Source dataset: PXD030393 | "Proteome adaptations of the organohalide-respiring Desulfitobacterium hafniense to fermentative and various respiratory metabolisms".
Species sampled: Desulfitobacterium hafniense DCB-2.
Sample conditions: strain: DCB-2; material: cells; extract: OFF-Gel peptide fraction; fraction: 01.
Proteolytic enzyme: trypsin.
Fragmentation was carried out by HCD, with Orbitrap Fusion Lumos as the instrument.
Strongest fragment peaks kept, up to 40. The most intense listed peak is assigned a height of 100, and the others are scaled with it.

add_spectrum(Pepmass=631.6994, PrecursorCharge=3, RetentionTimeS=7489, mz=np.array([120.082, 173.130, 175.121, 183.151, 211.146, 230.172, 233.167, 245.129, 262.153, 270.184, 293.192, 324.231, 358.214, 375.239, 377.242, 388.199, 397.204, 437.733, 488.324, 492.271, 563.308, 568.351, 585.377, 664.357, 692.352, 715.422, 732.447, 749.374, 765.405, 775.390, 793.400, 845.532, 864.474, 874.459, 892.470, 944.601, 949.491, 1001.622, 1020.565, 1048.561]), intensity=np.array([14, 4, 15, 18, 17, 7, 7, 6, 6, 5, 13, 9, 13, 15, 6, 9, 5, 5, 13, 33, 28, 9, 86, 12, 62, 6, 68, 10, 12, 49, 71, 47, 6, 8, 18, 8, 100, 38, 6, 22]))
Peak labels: {"y1": 175.121, "y2": 262.153, "y3": 375.239, "y4": 488.324, "y5": 585.377, "y5^2": 293.192, "y6": 732.447, "y7": 845.532, "y8": 944.601, "y9": 1001.622, "b1": 377.242, "b2": 492.271, "b3": 563.308, "b4": 692.352, "b5": 793.400, "b6": 892.470, "b7": 949.491, "b8": 1048.561, "y2-17": 245.129, "y3-17": 358.214, "y5-17": 568.351, "y6-17": 715.422, "b5-18": 775.390, "b6-18": 874.459, "a4": 664.357, "a5": 765.405, "a6": 864.474, "a8": 1020.565, "internal-PI-28": 183.151, "internal-PI": 211.146, "internal-GVI": 270.184, "internal-PIL": 324.231, "F immonium": 120.082, "tag ion": 230.172}
Matches:
#1 (+229.16)-FDAETVGVIFPILSR	secure
Mods: a TMT 6/10/11-plex tag on the N-terminus; Chemical formula: C86[13C]4H142N19[15N]O24; Share of listed intensity explained: 95%; Bond coverage: 14 of 14; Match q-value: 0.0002; Organism: Desulfitobacterium hafniense; Measured neutral mass: 1892.076 Da